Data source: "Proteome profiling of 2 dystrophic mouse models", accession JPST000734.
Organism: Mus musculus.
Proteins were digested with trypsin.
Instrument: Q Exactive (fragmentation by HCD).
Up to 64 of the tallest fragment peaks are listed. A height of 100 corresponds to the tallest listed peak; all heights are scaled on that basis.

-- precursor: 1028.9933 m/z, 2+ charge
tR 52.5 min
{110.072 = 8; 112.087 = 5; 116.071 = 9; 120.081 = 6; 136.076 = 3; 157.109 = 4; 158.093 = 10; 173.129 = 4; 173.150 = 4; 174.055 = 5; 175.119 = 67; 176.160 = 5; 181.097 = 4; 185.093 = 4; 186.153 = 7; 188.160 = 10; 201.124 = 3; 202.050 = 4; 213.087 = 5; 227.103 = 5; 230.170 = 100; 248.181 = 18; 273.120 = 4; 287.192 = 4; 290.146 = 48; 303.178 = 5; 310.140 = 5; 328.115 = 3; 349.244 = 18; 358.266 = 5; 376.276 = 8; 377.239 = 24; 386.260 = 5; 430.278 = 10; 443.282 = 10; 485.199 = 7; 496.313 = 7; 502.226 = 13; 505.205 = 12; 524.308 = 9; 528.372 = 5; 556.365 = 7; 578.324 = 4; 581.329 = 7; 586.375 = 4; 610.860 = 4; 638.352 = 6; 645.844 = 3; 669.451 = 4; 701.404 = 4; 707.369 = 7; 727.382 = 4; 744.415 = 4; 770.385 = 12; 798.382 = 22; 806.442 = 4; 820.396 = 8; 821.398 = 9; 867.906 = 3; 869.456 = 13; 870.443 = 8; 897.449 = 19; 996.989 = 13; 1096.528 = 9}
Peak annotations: 175.119 y1; 290.146 y2; 502.226 y4; 377.239 b1; 524.308 b2; 581.329 b3; 638.352 b4; 798.382 b5; 897.449 b6; 157.109 y1-H2O; 158.093 y1-NH3; 273.120 y2-NH3; 485.199 y4-NH3; 1096.528 y10-CH4SO; 349.244 a1; 496.313 a2; 770.385 a5; 869.456 a6; 996.989 prec-CH4SO(2+); 328.115 PDD internal; 112.087 Imm-R-NH3; 120.081 Imm-F; 230.170 cleaved tag
Call: [TMT6plex]-FFGGC[Carbamidomethyl]VPEM[Oxidation]ALTPDDR - secure, 99%
Modifications: a TMT 6/10/11-plex tag on the N-terminus, carbamidomethylation on C5 and oxidation on M9
Molecular formula: C87[13C]4H138N21[15N]O28S2
Calculated monoisotopic mass: 2055.9597 Da
Mass error: +6.0 ppm
Bonds covered: 9 of 15
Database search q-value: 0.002
Protein: Methionine--tRNA ligase, cytoplasmic (Mars1, Q68FL6)
Residues whose order the peaks leave open: P7-T12, P13-D14